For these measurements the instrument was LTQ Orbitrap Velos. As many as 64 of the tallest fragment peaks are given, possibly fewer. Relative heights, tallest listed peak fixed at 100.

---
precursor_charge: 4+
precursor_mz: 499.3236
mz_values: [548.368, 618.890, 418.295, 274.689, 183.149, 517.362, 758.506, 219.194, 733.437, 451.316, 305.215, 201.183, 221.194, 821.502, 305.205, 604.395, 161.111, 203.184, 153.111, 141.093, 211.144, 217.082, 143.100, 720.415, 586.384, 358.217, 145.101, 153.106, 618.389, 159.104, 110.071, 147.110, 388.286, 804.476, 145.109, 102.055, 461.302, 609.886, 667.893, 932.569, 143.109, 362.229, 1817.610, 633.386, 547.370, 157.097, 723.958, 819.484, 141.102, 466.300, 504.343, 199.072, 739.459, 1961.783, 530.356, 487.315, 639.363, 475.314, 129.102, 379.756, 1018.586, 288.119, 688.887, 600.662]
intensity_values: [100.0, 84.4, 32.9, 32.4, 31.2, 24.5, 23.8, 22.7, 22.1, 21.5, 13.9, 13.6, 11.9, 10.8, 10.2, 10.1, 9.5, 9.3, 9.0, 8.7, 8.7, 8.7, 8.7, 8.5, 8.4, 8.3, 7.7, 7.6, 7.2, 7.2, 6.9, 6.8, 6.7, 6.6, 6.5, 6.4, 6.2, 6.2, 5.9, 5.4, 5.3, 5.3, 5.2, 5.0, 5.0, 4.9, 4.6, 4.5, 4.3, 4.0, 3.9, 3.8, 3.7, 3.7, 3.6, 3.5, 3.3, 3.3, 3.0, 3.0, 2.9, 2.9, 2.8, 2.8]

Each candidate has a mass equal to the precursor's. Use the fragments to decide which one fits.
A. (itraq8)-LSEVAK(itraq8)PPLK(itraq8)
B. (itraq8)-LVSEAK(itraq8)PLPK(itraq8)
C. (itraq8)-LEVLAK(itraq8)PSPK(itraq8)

Option B: (itraq8)-LVSEAK(itraq8)PLPK(itraq8). Match counts for b and y ions: 7 for A, 13 for B and 6 for C.

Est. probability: 99%
Matched peaks:
| m/z | ion |
|---|---|
| 102.06 | imm. E |
| 183.15 | int. PL-CO |
| 199.07 | int. SE-H2O |
| 211.14 | int. PL |
| 217.08 | int. SE |
| 274.69 | y2²⁺ |
| 288.12 | int. SEA |
| 305.22 | intact tag |
| 379.76 | y4²⁺ |
| 418.30 | b1 |
| 451.32 | y1 |
| 504.34 | int. AK(itraq8) |
| 517.36 | b2 |
| 530.36 | y2-H2O |
| 548.37 | y2 |
| 586.38 | b3-H2O |
| 604.40 | b3 |
| 609.89 | b6-H2O²⁺ |
| 618.89 | b6²⁺ |
| 633.39 | int. EAK(itraq8) |
| 720.42 | int. SEAK(itraq8) |
| 723.96 | b8²⁺ |
| 733.44 | b4 |
| 739.46 | y8²⁺ |
| 758.51 | y4 |
| 804.48 | b5 |